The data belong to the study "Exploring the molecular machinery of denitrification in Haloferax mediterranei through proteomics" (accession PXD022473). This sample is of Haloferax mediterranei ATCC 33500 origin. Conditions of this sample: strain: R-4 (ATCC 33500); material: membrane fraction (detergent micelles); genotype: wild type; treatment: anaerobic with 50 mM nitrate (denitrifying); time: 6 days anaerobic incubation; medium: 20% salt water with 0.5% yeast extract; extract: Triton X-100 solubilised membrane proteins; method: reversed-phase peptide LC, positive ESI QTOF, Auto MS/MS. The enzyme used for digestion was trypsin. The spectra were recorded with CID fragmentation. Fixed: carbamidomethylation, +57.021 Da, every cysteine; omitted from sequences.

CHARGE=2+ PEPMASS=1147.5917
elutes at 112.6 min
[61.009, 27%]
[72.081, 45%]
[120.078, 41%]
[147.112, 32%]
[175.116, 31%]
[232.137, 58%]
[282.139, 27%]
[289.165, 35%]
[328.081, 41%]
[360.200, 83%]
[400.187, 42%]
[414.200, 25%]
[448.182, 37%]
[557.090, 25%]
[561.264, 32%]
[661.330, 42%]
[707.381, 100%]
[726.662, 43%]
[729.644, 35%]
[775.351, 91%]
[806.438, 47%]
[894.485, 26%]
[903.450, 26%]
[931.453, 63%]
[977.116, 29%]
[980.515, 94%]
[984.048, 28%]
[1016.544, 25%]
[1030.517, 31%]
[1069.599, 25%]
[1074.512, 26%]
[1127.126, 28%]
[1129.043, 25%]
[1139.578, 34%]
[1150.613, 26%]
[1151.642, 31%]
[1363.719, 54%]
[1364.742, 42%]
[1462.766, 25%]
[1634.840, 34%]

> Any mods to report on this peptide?
None.

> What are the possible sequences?
FDQGIVDGVVNGISSVSLFAGGR (confident)

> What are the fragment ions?
72.081 -> imm V; 120.078 -> imm F; 175.116 -> y1; 232.137 -> y2; 289.165 -> y3; 360.200 -> y4; 448.182 -> b4; 561.264 -> b5; 707.381 -> y7; 775.351 -> b7; 806.438 -> y8; 903.450 -> a9; 931.453 -> b9; 980.515 -> y10; 1016.544 -> y21++; 1030.517 -> b10; 1150.613 -> y12; 1363.719 -> y14; 1634.840 -> y17

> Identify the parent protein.
NADH dehydrogenase, subunit L (Ubiquinone) (nuoL, I3R392), residues 621 to 643.

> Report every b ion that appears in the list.
b4, b5, b7, b9 and b10.